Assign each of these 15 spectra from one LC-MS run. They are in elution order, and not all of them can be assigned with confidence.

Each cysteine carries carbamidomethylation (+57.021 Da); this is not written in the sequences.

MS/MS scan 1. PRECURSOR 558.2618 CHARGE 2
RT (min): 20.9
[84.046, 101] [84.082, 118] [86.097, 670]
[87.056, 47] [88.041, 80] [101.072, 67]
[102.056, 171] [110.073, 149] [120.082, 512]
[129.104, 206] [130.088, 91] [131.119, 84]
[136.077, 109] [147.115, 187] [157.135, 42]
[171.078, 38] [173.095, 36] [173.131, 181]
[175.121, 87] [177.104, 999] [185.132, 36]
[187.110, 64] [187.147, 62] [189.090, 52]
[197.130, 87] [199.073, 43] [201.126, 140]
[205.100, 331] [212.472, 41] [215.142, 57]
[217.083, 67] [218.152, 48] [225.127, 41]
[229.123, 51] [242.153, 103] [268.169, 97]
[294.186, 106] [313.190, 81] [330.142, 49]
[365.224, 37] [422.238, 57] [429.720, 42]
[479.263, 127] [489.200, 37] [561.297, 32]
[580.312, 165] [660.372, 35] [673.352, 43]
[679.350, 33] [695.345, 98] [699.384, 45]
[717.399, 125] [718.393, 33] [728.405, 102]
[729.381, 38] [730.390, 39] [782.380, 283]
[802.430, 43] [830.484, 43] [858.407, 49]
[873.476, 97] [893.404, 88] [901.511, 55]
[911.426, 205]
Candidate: GFESDTGGAFK
Estimated confidence: firm
PTMs: none | Elemental formula: C49H70N12O18 | Mass error: +14.3 ppm | Intensity explained: 55% | Backbone bonds with an ion: 9 of 10 | From protein: Nuclear pore complex protein Nup50 (NUP50, Q9UKX7) | Protein positions: 49-59
Fragment matches:
84.046 → Imm-E-18
84.082 → Imm-K-17
88.041 → Imm-D
102.056 → Imm-E
120.082 → Imm-F
129.104 → y1-18
130.088 → y1-17
147.115 → y1
177.104 → a2
189.090 → internal ES-28
199.073 → internal ES-18
205.100 → b2
217.083 → internal ES
294.186 → y2
365.224 → y3
422.238 → y4
479.263 → y5
580.312 → y6
695.345 → y7
782.380 → y8
893.404 → y9-18
911.426 → y9

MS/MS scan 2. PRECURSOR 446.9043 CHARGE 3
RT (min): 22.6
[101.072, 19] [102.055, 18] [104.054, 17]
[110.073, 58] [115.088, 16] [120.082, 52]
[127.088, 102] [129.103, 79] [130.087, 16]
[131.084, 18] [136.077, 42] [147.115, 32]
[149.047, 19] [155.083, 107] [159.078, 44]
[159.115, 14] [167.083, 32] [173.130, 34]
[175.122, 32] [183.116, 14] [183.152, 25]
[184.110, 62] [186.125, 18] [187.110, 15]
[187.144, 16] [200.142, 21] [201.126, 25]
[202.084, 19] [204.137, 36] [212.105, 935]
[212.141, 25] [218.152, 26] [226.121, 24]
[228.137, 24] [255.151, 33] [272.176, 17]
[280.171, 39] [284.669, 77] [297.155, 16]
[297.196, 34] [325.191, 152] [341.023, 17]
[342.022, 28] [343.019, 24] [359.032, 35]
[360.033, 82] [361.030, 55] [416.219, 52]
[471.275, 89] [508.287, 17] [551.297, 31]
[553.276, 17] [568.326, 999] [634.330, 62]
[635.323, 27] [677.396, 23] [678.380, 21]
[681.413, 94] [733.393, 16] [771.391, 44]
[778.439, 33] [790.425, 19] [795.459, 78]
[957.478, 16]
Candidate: GPINSVAFHPDGK
Estimated confidence: good
PTMs: none | Elemental formula: C60H91N17O18 | Mass error: +13.6 ppm | Intensity explained: 39% | Backbone bonds with an ion: 7 of 12 | From protein: Eukaryotic translation initiation factor 3 subunit I (EIF3I, Q13347) | Protein positions: 286-298
Fragment matches:
110.073 → Imm-H
120.082 → Imm-F
127.088 → a2
129.103 → y1-18
130.087 → y1-17
147.115 → y1
155.083 → b2
186.125 → y2-18
187.110 → y2-17
204.137 → y2
416.219 → y4
551.297 → b6-17
553.276 → y5
568.326 → b6
771.391 → y7
957.478 → y9

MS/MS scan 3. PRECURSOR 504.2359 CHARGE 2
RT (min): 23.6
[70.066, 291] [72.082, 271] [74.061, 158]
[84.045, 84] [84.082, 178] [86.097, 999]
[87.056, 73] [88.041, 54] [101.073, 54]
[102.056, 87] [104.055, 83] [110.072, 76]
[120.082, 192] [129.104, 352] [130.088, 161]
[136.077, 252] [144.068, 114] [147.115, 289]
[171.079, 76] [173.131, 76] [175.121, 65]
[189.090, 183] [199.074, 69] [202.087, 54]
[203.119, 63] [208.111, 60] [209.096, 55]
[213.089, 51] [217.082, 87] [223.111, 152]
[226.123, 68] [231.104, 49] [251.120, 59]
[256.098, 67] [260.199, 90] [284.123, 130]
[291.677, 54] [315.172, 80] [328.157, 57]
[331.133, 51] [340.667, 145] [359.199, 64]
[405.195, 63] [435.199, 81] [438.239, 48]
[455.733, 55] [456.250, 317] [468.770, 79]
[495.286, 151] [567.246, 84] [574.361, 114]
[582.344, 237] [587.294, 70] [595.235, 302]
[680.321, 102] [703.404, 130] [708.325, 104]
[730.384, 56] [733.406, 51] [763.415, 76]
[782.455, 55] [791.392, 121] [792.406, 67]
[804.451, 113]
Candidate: DTGFMPPDK
Estimated confidence: firm
PTMs: none | Elemental formula: C44H66N10O15S | Mass error: +14.1 ppm | Intensity explained: 34% | Backbone bonds with an ion: 5 of 8 | From protein: Serine/threonine-protein phosphatase PGAM5, mitochondrial (PGAM5, Q96HS1) | Protein positions: 277-285
Fragment matches:
70.066 → Imm-P
74.061 → Imm-T
84.082 → Imm-K-17
88.041 → a1
104.055 → Imm-M
120.082 → Imm-F
129.104 → y1-18
130.088 → y1-17
147.115 → y1
189.090 → a2
199.074 → b2-18
217.082 → b2
256.098 → b3-18
359.199 → y3
438.239 → y4-18
456.250 → y4
587.294 → y5
791.392 → y7

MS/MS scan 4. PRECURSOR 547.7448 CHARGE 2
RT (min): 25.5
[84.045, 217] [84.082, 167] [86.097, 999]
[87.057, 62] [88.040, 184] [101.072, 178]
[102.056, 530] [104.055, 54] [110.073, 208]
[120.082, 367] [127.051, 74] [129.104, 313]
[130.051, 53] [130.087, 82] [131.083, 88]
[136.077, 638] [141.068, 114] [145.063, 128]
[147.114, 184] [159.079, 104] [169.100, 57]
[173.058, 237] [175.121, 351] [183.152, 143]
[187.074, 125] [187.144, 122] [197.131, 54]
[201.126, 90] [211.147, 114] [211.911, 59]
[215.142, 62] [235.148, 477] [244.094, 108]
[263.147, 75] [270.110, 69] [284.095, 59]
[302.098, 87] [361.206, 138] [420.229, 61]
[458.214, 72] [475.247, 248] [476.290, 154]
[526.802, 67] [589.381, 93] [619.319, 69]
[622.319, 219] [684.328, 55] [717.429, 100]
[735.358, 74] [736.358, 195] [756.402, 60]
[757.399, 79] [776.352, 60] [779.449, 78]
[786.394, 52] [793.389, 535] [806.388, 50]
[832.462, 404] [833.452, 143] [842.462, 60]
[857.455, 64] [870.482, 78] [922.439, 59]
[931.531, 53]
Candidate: DGEGNFNWR
Estimated confidence: firm
PTMs: none | Elemental formula: C47H63N15O16 | Mass error: +15.8 ppm | Intensity explained: 37% | Backbone bonds with an ion: 7 of 8 | From protein: Myoferlin (MYOF, Q9NZM1) | Protein positions: 1839-1847
Fragment matches:
84.045 → Imm-E-18
87.057 → Imm-N
88.040 → a1
102.056 → Imm-E
120.082 → Imm-F
145.063 → a2
173.058 → b2
175.121 → y1
244.094 → internal GEG
284.095 → b3-18
302.098 → b3
361.206 → y2
458.214 → y3-17
475.247 → y3
622.319 → y4
736.358 → y5
776.352 → y6-17
793.389 → y6
922.439 → y7

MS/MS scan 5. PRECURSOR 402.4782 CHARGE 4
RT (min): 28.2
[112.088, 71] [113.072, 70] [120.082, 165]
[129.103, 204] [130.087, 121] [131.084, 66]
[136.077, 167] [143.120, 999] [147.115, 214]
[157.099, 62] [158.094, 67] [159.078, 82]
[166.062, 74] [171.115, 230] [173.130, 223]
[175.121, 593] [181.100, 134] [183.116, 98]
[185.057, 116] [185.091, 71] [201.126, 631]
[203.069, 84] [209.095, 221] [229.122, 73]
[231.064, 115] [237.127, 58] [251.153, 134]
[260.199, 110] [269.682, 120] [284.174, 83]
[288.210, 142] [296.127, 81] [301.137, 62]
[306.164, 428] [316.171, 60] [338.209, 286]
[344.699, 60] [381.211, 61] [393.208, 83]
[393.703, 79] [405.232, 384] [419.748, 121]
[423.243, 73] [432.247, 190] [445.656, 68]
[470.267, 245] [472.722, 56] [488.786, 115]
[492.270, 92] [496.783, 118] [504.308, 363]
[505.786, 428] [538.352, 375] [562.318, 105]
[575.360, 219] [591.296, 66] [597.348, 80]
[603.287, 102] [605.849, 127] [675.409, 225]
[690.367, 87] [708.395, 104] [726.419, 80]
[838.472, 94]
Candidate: GIEPSLATYHHIIR
Estimated confidence: firm
PTMs: none | Elemental formula: C73H115N21O20 | Mass error: +13.0 ppm | Intensity explained: 41% | Backbone bonds with an ion: 9 of 13 | From protein: Small ribosomal subunit protein mS39 (PTCD3, Q96EY7) | Protein positions: 364-377
Fragment matches:
112.088 → Imm-R-17
136.077 → Imm-Y
143.120 → a2
158.094 → y1-17
171.115 → b2
175.121 → y1
269.682 → y4^2+
288.210 → y2
338.209 → y5^2+
419.748 → y6^2+
470.267 → y7^2+
496.783 → y8-18^2+
505.786 → y8^2+
538.352 → y4
605.849 → y10^2+
675.409 → y5
838.472 → y6

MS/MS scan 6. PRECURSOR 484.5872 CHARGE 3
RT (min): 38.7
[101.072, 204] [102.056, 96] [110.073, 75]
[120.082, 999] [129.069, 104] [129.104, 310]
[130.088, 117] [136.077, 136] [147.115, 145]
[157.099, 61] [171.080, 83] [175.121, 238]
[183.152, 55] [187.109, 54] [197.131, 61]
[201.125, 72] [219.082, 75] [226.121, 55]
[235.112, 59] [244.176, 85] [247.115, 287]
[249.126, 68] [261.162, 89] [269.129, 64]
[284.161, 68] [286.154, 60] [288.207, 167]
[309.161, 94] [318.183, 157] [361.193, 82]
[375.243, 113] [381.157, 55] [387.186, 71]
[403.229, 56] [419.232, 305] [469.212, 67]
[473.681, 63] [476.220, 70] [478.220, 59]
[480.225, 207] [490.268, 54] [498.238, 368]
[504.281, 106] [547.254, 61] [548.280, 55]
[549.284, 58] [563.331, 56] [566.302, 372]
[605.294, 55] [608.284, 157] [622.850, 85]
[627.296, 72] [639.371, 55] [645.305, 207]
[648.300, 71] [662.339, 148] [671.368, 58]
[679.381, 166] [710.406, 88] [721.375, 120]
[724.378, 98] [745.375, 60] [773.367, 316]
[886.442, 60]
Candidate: ERPDFQLFTGNK
Estimated confidence: firm
PTMs: none | Elemental formula: C65H98N18O20 | Mass error: +13.3 ppm | Intensity explained: 57% | Backbone bonds with an ion: 9 of 11 | From protein: ERO1-like protein alpha (ERO1A, Q96HE7) | Protein positions: 323-334
Fragment matches:
101.072 → Imm-Q
102.056 → a1
120.082 → Imm-F
129.104 → y1-18
130.088 → y1-17
147.115 → y1
249.126 → internal FT
261.162 → y2
269.129 → b2-17
286.154 → b2
318.183 → y3
387.186 → b6^2+
419.232 → y4
480.225 → b4-18
490.268 → internal QLFT
498.238 → b4
548.280 → y5-18
549.284 → y5-17
566.302 → y5
627.296 → b5-18
645.305 → b5
679.381 → y6
745.375 → a6
773.367 → b6
886.442 → b7

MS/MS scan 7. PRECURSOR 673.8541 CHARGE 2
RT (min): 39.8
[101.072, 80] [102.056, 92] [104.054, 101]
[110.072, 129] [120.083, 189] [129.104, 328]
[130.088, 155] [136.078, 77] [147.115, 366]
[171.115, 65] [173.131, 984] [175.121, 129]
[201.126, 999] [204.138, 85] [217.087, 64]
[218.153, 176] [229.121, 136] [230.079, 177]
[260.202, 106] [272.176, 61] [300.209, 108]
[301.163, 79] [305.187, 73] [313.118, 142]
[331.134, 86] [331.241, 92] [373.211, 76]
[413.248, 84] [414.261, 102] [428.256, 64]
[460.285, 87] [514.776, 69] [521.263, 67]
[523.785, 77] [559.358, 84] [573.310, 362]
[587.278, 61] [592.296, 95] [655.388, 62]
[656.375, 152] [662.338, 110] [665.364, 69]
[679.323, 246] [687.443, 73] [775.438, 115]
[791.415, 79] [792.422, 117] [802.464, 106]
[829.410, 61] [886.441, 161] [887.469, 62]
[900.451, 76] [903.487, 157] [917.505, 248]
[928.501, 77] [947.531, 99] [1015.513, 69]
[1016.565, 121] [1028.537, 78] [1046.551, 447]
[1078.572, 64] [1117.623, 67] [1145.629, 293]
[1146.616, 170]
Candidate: NDTIQIDLETGK
Estimated confidence: firm
PTMs: none | Elemental formula: C56H95N15O23 | Mass error: +15.7 ppm | Intensity explained: 22% | Backbone bonds with an ion: 8 of 11 | From protein: Small ribosomal subunit protein eS4, X isoform (RPS4X, P62701) | Protein positions: 157-168
Fragment matches:
101.072 → Imm-Q
102.056 → Imm-E
129.104 → y1-18
130.088 → y1-17
147.115 → y1
204.138 → y2
230.079 → b2
305.187 → y3
313.118 → b3-18
331.134 → b3
662.338 → y6
775.438 → y7
903.487 → y8
1016.565 → y9
1117.623 → y10

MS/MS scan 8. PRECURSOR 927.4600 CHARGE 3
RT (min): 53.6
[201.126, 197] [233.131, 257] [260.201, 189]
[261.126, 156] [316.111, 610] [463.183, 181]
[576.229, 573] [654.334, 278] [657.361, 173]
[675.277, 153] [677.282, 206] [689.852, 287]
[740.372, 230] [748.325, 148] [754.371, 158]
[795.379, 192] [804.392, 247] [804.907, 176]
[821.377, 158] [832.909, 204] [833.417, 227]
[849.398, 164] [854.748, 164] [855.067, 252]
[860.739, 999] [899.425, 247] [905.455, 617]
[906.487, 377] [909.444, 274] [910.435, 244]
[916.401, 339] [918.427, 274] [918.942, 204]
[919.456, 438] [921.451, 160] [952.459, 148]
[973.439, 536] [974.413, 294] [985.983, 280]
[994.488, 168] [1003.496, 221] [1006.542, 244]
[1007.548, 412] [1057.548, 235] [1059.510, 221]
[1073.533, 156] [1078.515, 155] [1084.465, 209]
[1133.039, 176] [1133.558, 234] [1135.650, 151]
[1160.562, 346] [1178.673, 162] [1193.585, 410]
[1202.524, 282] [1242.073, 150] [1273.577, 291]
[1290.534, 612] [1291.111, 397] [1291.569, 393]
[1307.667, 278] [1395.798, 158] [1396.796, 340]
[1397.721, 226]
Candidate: SLPYSDFPRPLPHATQGPAATPYHC
Estimated confidence: good
PTMs: only the fixed ones | Elemental formula: C126H182N34O36S | Mass error: +14.6 ppm | Intensity explained: 29% | Backbone bonds with an ion: 11 of 24 | From protein: Large ribosomal subunit protein uL4m (MRPL4, Q9BYD3) | Protein positions: 287-311
Fragment matches:
201.126 → b2
316.111 → y2
463.183 → internal PYSD
576.229 → y4
677.282 → y5
860.739 → y23^3+
916.401 → y8
921.451 → precursor-18^3+
985.983 → y18^2+
1059.510 → y19^2+
1084.465 → y10-17
1160.562 → b10
1202.524 → y11
1242.073 → y22^2+
1273.577 → y12

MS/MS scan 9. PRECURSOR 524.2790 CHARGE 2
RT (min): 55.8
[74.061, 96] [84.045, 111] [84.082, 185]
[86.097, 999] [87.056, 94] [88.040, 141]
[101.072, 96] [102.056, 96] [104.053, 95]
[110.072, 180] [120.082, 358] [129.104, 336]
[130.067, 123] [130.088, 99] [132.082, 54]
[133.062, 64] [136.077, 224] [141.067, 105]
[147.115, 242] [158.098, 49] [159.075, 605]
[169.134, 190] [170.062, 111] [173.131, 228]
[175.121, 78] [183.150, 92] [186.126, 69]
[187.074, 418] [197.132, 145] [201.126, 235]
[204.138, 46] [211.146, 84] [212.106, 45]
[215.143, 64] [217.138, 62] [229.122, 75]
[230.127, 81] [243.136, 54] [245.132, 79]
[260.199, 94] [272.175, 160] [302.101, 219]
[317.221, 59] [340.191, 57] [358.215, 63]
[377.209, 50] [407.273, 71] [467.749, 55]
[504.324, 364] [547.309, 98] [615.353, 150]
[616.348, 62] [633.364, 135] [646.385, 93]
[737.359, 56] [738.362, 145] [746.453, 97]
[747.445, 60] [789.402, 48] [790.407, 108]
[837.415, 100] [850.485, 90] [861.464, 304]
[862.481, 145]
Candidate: DADIEPFLK
Estimated confidence: firm
PTMs: none | Elemental formula: C48H74N10O16 | Mass error: +14.3 ppm | Intensity explained: 51% | Backbone bonds with an ion: 7 of 8 | From protein: Cytoskeleton-associated protein 5 (CKAP5, Q14008) | Protein positions: 1862-1870
Fragment matches:
84.045 → Imm-E-18
84.082 → Imm-K-17
86.097 → Imm-L/I
88.040 → a1
102.056 → Imm-E
120.082 → Imm-F
129.104 → y1-18
130.088 → y1-17
147.115 → y1
187.074 → b2
201.126 → internal DI-28
215.143 → internal IE-28
217.138 → internal PF-28
229.122 → internal DI
243.136 → internal IE
245.132 → internal PF
260.199 → y2
302.101 → b3
340.191 → internal IEP
358.215 → internal PFL
407.273 → y3
504.324 → y4
615.353 → y5-18
633.364 → y5
746.453 → y6

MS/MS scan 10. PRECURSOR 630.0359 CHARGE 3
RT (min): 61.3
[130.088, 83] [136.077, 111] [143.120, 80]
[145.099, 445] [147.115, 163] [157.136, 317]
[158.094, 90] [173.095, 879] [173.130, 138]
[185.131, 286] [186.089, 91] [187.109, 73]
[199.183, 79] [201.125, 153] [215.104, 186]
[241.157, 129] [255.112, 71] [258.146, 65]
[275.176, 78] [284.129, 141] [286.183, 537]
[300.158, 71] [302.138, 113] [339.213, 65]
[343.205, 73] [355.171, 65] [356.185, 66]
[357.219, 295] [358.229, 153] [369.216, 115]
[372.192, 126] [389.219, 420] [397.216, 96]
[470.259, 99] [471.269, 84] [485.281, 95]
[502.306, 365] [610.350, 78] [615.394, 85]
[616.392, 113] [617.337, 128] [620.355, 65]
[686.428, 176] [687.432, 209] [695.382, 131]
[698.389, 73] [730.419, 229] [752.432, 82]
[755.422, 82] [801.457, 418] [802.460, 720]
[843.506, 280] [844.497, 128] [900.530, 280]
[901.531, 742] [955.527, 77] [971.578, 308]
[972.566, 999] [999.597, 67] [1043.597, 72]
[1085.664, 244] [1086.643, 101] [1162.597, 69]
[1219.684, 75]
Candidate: NASLIGLGYTQTLRPGVK
Estimated confidence: tentative
Fragment matches:
130.088 → y1-17
136.077 → Imm-Y
147.115 → y1
158.094 → a2
186.089 → b2
255.112 → b3-18
286.183 → y3-17
610.350 → y11^2+
843.506 → y16-17^2+
999.597 → y9
1219.684 → y11

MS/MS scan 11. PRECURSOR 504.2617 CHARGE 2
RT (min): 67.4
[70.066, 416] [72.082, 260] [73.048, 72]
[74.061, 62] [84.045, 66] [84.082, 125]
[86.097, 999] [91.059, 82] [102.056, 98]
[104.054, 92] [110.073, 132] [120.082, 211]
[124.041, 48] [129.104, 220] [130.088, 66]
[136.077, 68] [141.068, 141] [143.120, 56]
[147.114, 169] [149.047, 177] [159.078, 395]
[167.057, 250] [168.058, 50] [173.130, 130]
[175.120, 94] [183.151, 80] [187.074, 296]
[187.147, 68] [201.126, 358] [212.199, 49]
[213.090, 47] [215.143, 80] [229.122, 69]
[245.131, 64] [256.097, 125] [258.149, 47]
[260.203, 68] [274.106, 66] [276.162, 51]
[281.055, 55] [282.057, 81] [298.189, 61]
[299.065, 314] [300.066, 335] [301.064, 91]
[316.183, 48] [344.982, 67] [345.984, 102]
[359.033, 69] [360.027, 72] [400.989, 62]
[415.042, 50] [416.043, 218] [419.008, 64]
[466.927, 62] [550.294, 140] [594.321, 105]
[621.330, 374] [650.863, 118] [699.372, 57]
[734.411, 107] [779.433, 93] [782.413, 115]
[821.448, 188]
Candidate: DASLAMLMR
Estimated confidence: firm
PTMs: none | Elemental formula: C41H74N12O13S2 | Mass error: +14.7 ppm | Intensity explained: 32% | Backbone bonds with an ion: 5 of 8 | From protein: Translation initiation factor eIF2B subunit gamma (EIF2B3, Q9NR50) | Protein positions: 125-133
Fragment matches:
86.097 → Imm-L/I
104.054 → Imm-M
159.078 → a2
175.120 → y1
187.074 → b2
256.097 → b3-18
274.106 → b3
550.294 → y4
621.330 → y5
734.411 → y6
821.448 → y7

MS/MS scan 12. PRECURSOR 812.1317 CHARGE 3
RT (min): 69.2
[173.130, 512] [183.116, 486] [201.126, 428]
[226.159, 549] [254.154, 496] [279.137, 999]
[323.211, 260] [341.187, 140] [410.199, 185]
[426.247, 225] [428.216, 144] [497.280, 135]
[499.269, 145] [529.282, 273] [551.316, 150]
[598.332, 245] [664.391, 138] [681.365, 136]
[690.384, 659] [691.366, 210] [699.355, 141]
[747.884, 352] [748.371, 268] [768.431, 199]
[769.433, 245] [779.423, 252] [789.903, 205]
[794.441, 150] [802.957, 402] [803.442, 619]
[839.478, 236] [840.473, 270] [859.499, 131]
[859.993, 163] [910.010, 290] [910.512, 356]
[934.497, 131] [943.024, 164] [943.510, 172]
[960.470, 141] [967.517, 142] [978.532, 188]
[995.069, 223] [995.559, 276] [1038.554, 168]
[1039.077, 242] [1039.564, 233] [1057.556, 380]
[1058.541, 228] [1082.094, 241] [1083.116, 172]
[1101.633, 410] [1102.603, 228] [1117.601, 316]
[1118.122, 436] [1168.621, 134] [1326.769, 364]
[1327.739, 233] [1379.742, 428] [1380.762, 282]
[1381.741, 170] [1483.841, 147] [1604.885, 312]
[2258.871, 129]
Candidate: VTASSGITIPKPPKPPDKPLMPY
Estimated confidence: good
PTMs: none | Elemental formula: C113H184N26O31S | Mass error: +16.1 ppm | Intensity explained: 52% | Backbone bonds with an ion: 10 of 22 | From protein: SWI/SNF-related matrix-associated actin-dependent regulator of chromatin subfamily E member 1 (SMARCE1, Q969G3) | Protein positions: 51-73
Fragment matches:
173.130 → a2
183.116 → b2-18
201.126 → b2
254.154 → b3-18
279.137 → y2
323.211 → internal PKP
341.187 → b4-18
428.216 → b5-18
529.282 → y9^2+
598.332 → b7-18
681.365 → y12-18^2+
690.384 → y12^2+
699.355 → b8-18
794.441 → y14-17^2+
802.957 → y14^2+
859.499 → y15^2+
859.993 → y15^2+ isotope
910.010 → y16^2+
910.512 → y16^2+ isotope
960.470 → y8
995.069 → y18^2+
1057.556 → y9
1082.094 → y20^2+
1117.601 → y21^2+
1118.122 → b22-18^2+
1168.621 → y10-17
1379.742 → y12
1604.885 → y14

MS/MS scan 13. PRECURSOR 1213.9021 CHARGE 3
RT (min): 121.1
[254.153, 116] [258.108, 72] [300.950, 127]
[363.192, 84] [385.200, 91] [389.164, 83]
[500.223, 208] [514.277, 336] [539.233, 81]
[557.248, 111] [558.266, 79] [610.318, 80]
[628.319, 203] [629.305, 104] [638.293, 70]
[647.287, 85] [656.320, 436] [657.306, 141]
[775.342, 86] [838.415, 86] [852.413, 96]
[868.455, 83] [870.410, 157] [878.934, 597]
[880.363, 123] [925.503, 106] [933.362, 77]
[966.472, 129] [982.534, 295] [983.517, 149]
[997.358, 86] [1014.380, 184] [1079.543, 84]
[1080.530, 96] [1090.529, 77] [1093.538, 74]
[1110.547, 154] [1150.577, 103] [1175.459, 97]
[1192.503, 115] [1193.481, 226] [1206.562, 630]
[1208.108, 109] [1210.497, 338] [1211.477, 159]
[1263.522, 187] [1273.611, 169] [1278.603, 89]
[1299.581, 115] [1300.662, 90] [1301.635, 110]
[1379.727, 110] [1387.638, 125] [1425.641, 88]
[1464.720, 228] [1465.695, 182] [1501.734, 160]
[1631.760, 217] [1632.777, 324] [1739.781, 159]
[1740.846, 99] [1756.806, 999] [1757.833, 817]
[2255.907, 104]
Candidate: CWSSDTYNPVP(+15.99)GVMDGVPSANNYQGGFGTTLMAK via the M+2 peak
Estimated confidence: speculative
Other possibilities: CWSSDTYNPVPGVM(+15.99)DGVPSANNYQGGFGTTLMAK via the M+2 peak - speculative
Positional isomers that this scan does not fully resolve.
Fragment matches (best match):
628.319 → y12-18^2+
868.455 → y8
870.410 → y17-17^2+
878.934 → y17^2+
1014.380 → b8
1093.538 → y11-17
1110.547 → y11
1193.481 → b10-17
1210.497 → b10
1273.611 → y12
1501.734 → y14
1739.781 → y17-17
1756.806 → y17

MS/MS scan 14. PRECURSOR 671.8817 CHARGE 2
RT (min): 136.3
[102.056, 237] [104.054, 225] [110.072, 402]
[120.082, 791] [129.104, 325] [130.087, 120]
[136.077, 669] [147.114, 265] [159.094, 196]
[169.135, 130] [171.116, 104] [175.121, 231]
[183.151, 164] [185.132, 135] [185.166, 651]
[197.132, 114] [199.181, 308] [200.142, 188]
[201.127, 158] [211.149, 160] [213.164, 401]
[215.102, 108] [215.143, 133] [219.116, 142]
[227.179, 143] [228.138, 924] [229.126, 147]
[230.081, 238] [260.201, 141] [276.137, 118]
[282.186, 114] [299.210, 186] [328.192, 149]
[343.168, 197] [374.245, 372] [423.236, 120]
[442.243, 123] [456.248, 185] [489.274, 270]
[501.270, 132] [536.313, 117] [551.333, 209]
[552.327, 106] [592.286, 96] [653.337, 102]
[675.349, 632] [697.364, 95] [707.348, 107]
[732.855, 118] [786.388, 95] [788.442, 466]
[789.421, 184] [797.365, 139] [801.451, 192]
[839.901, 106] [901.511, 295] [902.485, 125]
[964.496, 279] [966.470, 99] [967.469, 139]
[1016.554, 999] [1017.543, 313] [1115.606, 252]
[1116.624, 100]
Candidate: GGLVDLLWDGGLK
Estimated confidence: firm
PTMs: none | Elemental formula: C62H99N15O18 | Mass error: +14.6 ppm | Intensity explained: 41% | Backbone bonds with an ion: 9 of 12 | From protein: Glycerol-3-phosphate acyltransferase 4 (GPAT4, Q86UL3) | Protein positions: 414-426
Fragment matches:
129.104 → y1-18
130.087 → y1-17
147.114 → y1
159.094 → Imm-W
200.142 → a3
228.138 → b3
230.081 → internal DGG
260.201 → y2
299.210 → y3-18
328.192 → internal LVD
343.168 → internal DGGL
374.245 → y4
442.243 → b5
489.274 → y5
675.349 → y6
788.442 → y7
901.511 → y8
1016.554 → y9
1115.606 → y10

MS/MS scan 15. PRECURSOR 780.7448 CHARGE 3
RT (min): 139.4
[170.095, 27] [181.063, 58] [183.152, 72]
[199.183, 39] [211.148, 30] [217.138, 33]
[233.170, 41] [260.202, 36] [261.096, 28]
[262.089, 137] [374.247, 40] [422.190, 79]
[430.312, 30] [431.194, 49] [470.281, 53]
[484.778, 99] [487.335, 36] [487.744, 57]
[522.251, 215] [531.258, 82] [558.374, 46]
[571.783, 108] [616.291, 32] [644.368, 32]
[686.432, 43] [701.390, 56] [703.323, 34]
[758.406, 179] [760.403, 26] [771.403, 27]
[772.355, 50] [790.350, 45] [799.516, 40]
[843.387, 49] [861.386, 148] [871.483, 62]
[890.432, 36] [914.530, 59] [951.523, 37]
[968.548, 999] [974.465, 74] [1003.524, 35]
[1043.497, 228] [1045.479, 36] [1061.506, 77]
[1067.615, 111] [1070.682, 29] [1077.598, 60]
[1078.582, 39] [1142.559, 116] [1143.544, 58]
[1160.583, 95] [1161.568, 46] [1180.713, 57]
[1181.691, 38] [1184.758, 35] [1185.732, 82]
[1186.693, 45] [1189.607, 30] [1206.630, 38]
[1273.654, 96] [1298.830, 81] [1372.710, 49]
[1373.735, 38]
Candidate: LFSAGLN(+0.98)GEIMEYDLQALNIK
Estimated confidence: fair
Fragment matches:
233.170 → a2
260.202 → y2
374.247 → y3
487.335 → y4
558.374 → y5
686.432 → y6
799.516 → y7
890.432 → b9
914.530 → y8
1003.524 → b10
1077.598 → y9
1189.607 → y10-17
1206.630 → y10

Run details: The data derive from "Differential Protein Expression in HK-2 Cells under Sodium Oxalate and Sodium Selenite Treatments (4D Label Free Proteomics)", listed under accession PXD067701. The biological material was derived from Homo sapiens. The peptides come from proteins digested with trypsin. Data were collected with HCD fragmentation on Q Exactive.